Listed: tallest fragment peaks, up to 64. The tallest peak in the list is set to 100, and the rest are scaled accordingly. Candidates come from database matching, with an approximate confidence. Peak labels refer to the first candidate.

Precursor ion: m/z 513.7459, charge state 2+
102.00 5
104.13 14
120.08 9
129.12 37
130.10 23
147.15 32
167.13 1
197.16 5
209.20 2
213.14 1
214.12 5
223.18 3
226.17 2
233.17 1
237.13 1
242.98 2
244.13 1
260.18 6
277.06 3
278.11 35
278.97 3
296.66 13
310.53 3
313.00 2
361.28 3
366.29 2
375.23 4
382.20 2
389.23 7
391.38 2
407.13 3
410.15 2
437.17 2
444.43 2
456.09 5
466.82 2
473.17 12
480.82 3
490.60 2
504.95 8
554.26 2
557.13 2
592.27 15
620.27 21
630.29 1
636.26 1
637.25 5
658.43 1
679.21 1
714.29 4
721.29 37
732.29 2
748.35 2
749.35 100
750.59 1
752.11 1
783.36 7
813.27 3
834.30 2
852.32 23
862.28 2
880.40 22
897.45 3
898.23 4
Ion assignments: 147.15 = y1, 278.11 = y2, 554.26 = y4, 714.29 = y5, 813.27 = y6, 214.12 = b2, 473.17 = b4, 620.27 = b5, 749.35 = b6, 880.40 = b7, 129.12 = y1-H2O, 260.18 = y2-H2O, 389.23 = y3-H2O, 197.16 = b2-NH3, 592.27 = a5, 721.29 = a6, 852.32 = a7, 504.95 = precursor-H2O^2, 104.13 = Imm-M, 120.08 = Imm-F
Top candidate: GRVC[+57.0215]FEMK [confident, 99%]
Modifications: carbamidomethylation on C4
Formula: C43H71N13O12S2
Theoretical neutral mass: 1025.4787 Da
Matched intensity: 74%
Measured neutral mass: 1025.477 Da
Order taken from the database: G1-R2

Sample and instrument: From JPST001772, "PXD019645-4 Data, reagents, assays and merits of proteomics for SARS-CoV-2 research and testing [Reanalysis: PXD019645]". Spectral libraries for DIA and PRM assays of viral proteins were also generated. The digesting enzyme was trypsin. Data were collected on Orbitrap Fusion Lumos. Fragment tolerance: 0.5 m/z.